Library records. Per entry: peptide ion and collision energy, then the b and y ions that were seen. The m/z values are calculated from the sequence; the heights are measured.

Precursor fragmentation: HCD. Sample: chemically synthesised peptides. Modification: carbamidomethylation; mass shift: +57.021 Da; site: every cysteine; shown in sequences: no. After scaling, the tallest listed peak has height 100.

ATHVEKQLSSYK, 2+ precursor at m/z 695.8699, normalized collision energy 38
147.1128 43 y1
173.0921 2 b2
310.1510 100 b3
397.2082 21 y3
409.2194 31 b4
484.2402 40 y4
538.2620 19 b5
597.3243 23 y5
609.8275 33 y10^2
660.3513 8 y11^2
666.3569 5 b6
725.3828 13 y6
794.4155 7 b7
853.4778 22 y7
907.4996 9 b8
982.5204 54 y8
994.5316 2 b9
1081.5887 42 y9
1218.6477 2 y10

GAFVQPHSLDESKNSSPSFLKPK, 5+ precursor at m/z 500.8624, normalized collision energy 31
129.0659 57 b2
147.1128 16 y1
243.1759 5 y4^2
244.1656 80 y2
276.1343 17 b3
316.7101 14 y5^2
372.2605 25 y3
375.2027 18 b4
408.7525 58 y7^2
440.5821 9 y12^3
452.2686 4 y8^2
485.3446 39 y4
503.2613 4 b5
504.2477 5 b14^3
552.8060 12 y10^2
616.8535 5 y11^2
632.4130 27 y5
634.3303 36 y17^3
660.3695 19 y12^2
666.6812 100 y18^3
719.4450 37 y6
724.8908 8 y13^2
742.3902 6 y20^3
782.4043 7 y14^2
816.4978 52 y7
838.9464 5 y15^2
882.4623 22 y16^2
903.5298 7 y8
950.9918 6 y17^2
990.5618 12 y9
999.5182 13 y18^2
1104.6047 8 y10

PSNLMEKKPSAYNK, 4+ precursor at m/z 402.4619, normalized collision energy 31
147.1128 59 y1
185.0921 18 b2
261.1557 32 y2
299.1350 100 b3
412.2191 87 b4
424.2191 17 y3
468.2691 17 y8^2
495.2562 28 y4
503.9292 28 y13^3
532.7904 27 y9^2
582.2882 26 y5
598.3106 36 y10^2
654.8527 22 y11^2
679.3409 92 y6
807.4359 24 y7

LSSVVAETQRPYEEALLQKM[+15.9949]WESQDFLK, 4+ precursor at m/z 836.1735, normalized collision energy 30
147.1128 41 y1
201.1234 74 b2
260.1969 23 y2
288.1554 18 b3
387.2238 17 b4
407.2653 31 y3
486.2922 12 b5
522.2922 12 y4
664.3212 15 y10^2
725.3540 15 y17^3
737.3828 33 y6
784.8925 20 y12^2
852.4248 16 y20^3
866.4254 25 y7
952.8006 71 y23^3
985.8234 100 y24^3
1018.8462 21 y25^3
1047.8569 53 y26^3
1052.5048 34 y8
1076.8676 22 y27^3
1199.5402 38 y9
1327.6351 25 y10

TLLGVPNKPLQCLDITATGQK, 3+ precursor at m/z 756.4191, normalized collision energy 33
147.1128 27 y1
215.1390 100 b2
275.1714 5 y2
328.2231 14 b3
332.1928 14 y3
385.2445 23 b4
433.2405 16 y4
484.3130 10 b5
504.2776 17 y5
605.3253 20 y6
718.4094 19 y7
722.8768 14 y13^2
786.9243 14 y14^2
833.4363 22 y8
843.9458 6 y15^2
892.4722 97 y16^2
946.5204 10 y9
970.5172 22 y18^2
1027.0592 16 y19^2
1106.5510 17 y10
1444.7465 34 y13

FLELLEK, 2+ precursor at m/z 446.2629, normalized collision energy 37
147.1128 100 y1
261.1598 32 b2
276.1554 65 y2
389.2395 52 y3
502.3235 30 y4
631.3661 75 y5
744.4502 30 y6

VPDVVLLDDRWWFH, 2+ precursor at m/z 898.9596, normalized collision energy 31
156.0768 100 y1
197.1284 8 b2
303.1452 41 y2
312.1554 91 b3
411.2238 74 b4
489.2245 7 y3
510.2922 26 b5
623.3763 12 b6
644.3171 6 y9^2
654.8510 2 b11^2
675.3038 3 y4
693.8513 4 y10^2
736.4603 3 b7
743.3855 8 y11^2
747.8906 2 b12^2
800.8990 4 y12^2
821.4248 1 b13^2
831.4049 13 y5
849.4254 33 y13^2
851.4873 2 b8
946.4318 23 y6
966.5142 2 b9
1061.4587 27 y7
1122.6154 5 b10
1174.5428 34 y8
1287.6270 44 y9
1308.6947 5 b11
1386.6953 22 y10
1485.7638 3 y11
1494.7739 10 b12
1600.7906 7 y12
1641.8424 11 b13
1697.8435 1 y13